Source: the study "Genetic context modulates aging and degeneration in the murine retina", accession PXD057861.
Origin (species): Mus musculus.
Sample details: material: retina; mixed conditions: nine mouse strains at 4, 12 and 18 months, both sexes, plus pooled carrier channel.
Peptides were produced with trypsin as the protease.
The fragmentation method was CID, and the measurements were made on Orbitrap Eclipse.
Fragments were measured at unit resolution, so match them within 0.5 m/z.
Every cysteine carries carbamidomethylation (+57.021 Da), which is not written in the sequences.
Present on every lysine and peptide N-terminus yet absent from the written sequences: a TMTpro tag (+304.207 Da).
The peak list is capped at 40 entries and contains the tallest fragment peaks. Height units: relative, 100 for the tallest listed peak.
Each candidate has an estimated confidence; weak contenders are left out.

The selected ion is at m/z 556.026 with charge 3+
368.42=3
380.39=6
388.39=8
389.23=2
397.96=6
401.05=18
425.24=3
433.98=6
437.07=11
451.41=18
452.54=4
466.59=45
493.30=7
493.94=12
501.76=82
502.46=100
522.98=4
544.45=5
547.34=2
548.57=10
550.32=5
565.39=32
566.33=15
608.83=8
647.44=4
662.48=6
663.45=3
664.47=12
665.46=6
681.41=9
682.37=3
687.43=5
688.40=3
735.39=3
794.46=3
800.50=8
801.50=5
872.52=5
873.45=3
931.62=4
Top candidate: VVAIIMAVNK - firm, 99%
Mods: only the fixed ones | Intensity explained: 55% | Cleavages seen: 6 of 9 | Source protein: Rod cGMP-specific 3',5'-cyclic phosphodiesterase subunit alpha (Pde6a, P27664) | Species: Mus musculus | Precursor neutral mass: 1665.056 Da
Assignments: b5++ = 401.05, y5++ = 433.98, y1 = 451.41, y1 iso1 = 452.54, b6++ = 466.59, b7++ = 501.76, y2 = 565.39, y2 iso1 = 566.33, y3-NH3 = 647.44, y3 = 664.47, y3 iso1 = 665.46, b4 = 687.43, b4 iso1 = 688.40, y4 = 735.39, b5 = 800.50, b5 iso1 = 801.50, b6 = 931.62